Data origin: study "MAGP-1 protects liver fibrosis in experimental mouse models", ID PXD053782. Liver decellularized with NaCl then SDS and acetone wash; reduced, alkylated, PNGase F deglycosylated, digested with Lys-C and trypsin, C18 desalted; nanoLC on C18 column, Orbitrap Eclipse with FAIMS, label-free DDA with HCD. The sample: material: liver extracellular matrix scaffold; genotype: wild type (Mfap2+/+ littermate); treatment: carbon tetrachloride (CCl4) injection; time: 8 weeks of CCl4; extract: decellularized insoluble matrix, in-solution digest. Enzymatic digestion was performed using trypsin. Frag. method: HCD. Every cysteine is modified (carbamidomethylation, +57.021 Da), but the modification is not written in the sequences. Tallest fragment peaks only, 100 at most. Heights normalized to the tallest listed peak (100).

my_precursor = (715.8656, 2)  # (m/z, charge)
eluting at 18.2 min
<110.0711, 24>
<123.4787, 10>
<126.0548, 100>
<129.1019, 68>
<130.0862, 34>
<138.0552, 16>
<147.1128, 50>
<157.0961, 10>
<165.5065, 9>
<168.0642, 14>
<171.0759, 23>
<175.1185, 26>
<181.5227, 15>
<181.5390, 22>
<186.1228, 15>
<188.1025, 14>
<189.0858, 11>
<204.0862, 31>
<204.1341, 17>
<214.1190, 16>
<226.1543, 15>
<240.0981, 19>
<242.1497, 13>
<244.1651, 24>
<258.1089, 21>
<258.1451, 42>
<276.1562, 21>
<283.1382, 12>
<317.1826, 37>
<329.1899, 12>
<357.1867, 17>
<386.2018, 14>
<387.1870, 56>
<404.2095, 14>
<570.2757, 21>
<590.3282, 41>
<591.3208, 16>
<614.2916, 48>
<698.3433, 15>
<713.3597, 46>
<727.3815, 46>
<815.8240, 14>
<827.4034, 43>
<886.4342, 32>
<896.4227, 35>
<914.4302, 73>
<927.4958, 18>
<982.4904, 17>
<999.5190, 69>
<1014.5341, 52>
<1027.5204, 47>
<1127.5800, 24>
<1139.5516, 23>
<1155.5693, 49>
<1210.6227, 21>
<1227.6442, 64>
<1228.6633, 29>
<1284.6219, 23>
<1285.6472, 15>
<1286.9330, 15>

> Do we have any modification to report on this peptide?
None to report.

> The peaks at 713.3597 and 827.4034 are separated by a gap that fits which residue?
A difference of 114.0437 is observed; it matches asparagine (N), residue mass 114.0429.

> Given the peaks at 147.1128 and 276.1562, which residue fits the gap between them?
The gap equals 129.0434 and corresponds to glutamate (E), which has a residue mass of 129.0426.

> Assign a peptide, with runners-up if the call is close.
{"RAEQEVNSLQEK": 0.99}

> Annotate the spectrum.
914.4302 is b8; 999.5190 is a9; 129.1019 is y1-H2O; 387.1870 is y3-NH3; 147.1128 is y1; 1155.5693 is b10; 614.2916 is b5; 1027.5204 is b9; 713.3597 is b6; 827.4034 is b7; 258.1451 is y2-H2O; 896.4227 is b8-H2O; 130.0862 is y1-NH3; 886.4342 is a8; 1127.5800 is a10; 1284.6219 is b11; 276.1562 is y2; 357.1867 is b3; 386.2018 is y3-H2O

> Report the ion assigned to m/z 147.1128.
Ion: y1. m/z: 147.1128. Corresponds to the last residue (K), charge 1+.

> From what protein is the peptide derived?
Ecotropic viral integration site 5 protein (Evi5, P97366), residues 603 to 614.

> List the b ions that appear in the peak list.
b3, b5, b6, b7, b8, b9, b10 and b11.

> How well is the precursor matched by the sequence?
The calculated m/z is 715.8653, so the error is +0.4 ppm.